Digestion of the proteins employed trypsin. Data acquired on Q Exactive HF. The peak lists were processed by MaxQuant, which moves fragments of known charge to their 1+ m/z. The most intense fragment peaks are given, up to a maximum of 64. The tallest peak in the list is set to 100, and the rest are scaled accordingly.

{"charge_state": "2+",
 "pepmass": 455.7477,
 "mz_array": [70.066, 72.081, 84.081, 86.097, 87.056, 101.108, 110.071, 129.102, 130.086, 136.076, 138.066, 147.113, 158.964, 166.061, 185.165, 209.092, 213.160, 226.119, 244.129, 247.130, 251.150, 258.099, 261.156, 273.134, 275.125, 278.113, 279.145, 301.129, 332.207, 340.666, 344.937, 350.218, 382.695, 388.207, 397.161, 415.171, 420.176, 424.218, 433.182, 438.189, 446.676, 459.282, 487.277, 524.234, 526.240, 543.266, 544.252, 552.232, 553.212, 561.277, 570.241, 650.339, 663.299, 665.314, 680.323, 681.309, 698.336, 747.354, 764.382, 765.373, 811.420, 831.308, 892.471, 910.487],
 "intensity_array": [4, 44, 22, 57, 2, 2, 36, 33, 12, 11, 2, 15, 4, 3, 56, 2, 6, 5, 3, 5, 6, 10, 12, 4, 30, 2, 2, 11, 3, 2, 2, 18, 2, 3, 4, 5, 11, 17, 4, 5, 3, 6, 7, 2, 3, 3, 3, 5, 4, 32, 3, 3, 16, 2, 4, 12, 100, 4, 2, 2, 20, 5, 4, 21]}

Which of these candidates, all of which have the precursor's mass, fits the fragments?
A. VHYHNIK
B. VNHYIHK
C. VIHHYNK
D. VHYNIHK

C, VIHHYNK.

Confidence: 99%
What each peak is: 72.08 is imm V; 84.08 is imm K-17; 86.10 is imm L/I; 87.06 is imm N; 101.11 is imm K; 110.07 is imm H; 129.10 is y1-18; 130.09 is y1-17; 136.08 is imm Y; 147.11 is y1; 185.17 is a2; 213.16 is b2; 244.13 is y2-17; 247.13 is internal HH-28; 251.15 is internal IH; 261.16 is y2; 273.13 is internal HY-28; 275.13 is internal HH; 278.11 is internal YN; 301.13 is internal HY; 332.21 is b3-18; 350.22 is b3; 382.70 is b6^2+; 388.21 is internal IHH; 415.17 is internal HYN; 424.22 is y3; 438.19 is internal HHY; 459.28 is a4; 487.28 is b4; 543.27 is y4-18; 544.25 is y4-17; 552.23 is internal HHYN; 561.28 is y4; 650.34 is b5; 681.31 is y5-17; 698.34 is y5; 747.35 is b6-17; 764.38 is b6; 811.42 is y6; 910.49 is p